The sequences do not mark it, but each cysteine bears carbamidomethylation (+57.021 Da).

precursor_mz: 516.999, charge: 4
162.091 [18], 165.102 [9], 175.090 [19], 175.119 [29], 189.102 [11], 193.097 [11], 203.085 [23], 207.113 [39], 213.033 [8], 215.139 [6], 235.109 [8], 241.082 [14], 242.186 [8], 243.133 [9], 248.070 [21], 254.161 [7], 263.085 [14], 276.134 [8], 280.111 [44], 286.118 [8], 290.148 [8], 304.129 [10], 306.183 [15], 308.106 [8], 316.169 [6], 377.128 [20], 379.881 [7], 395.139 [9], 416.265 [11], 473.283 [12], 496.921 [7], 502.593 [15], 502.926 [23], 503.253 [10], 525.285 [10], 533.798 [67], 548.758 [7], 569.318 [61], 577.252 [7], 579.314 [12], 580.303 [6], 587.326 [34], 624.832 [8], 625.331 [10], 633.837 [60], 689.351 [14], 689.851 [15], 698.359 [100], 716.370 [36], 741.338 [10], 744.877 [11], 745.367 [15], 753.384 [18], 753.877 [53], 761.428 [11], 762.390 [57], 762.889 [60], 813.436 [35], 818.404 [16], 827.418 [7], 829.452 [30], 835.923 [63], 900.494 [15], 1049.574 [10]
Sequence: FSCFQEEAPRPHYQLR, 99%
PTMs: only the fixed ones; Calculated mass: 2063.9636 Da; Backbone bonds with an ion: 10 of 15; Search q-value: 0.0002; From protein: Extracellular matrix protein 1 (ECM1, A0A0B8RTR5); Protein's organism: Sus scrofa; Observed mass: 2063.967 Da; Residues whose order the peaks leave open: F1-S2, P9-R10, P11-Y13, Q14-L15
Identified fragments: 175.119 (y1), 416.265 (y3), 813.436 (y6), 533.798 (y8++), 569.318 (y9++), 379.881 (y9+++), 633.837 (y10++), 698.359 (y11++), 762.390 (y12++), 835.923 (y13++), 235.109 (b2), 395.139 (b3), 1049.574 (y8-NH3), 525.285 (y8-NH3++), 624.832 (y10-H2O++), 625.331 (y10-NH3++), 689.351 (y11-H2O++), 689.851 (y11-NH3++), 753.384 (y12-H2O++), 753.877 (y12-NH3++), 827.418 (y13-NH3++), 377.128 (b3-H2O), 207.113 (a2), 248.070 (int(SC)), 254.161 (int(PR)), 276.134 (int(FQ)), 280.111 (int(CF-CO)), 308.106 (int(CF)), 762.889 (y12++ iso1)

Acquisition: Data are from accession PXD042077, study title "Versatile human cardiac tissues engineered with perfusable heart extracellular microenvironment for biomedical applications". Sample: Sus scrofa domesticus. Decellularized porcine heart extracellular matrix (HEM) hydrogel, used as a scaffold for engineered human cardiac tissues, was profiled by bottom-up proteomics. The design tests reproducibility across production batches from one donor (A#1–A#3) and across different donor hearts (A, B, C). The protease here was trypsin. The instrument in this experiment was Q Exactive HF; ions were fragmented by HCD.